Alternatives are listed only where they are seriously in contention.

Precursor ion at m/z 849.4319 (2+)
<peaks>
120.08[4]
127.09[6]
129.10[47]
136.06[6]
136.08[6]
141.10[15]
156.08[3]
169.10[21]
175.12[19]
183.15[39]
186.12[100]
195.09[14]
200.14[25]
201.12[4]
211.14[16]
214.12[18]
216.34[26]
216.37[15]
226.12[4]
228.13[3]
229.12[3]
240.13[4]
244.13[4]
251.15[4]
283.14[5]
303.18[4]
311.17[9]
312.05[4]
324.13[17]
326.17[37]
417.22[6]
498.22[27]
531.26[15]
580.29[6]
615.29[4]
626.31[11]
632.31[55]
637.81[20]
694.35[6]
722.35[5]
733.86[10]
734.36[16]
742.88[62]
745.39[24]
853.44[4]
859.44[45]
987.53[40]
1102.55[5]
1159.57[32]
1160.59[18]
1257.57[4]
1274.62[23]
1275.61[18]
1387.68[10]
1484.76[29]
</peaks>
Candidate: NVPLDGDKNITNNQR, probability 99%
Chemical formula: C69H116N24O26 | Intensity explained: 74% | From protein: Phosphoglycerate kinase (AA0117_g309, A0A177DQW9) | Position in protein: 26-40 | Measured neutral mass: 1696.849 Da | Order taken from the database: N1-V2
Labelled peaks:
  175.12 y1+
  303.18 y2+
  417.22 y3+
  531.26 y4+
  632.31 y5+
  745.39 y6+
  859.44 y7+
  987.53 y8+
  1102.55 y9+
  1159.57 y10+
  580.29 y10++
  1274.62 y11+
  637.81 y11++
  1387.68 y12+
  694.35 y12++
  1484.76 y13+
  742.88 y13++
  214.12 b2+
  311.17 b3+
  615.29 y5-NH3+
  1257.57 y11-NH3+
  733.86 y13-H2O++
  734.36 y13-NH3++
  186.12 a2+
  183.15 int(PL-CO)
  200.14 int(NI-CO)
  201.12 int(LD-CO)
  211.14 int(PL)
  228.13 int(NI)
  229.12 int(LD)
  244.13 int(DK)
  326.17 int(PLD)
  498.22 int(PLDGD)

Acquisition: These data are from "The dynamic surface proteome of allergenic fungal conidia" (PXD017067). The sample: organism: Alternaria alternata; material: resting conidia. The proteins were cleaved with trypsin. Measured on Q Exactive.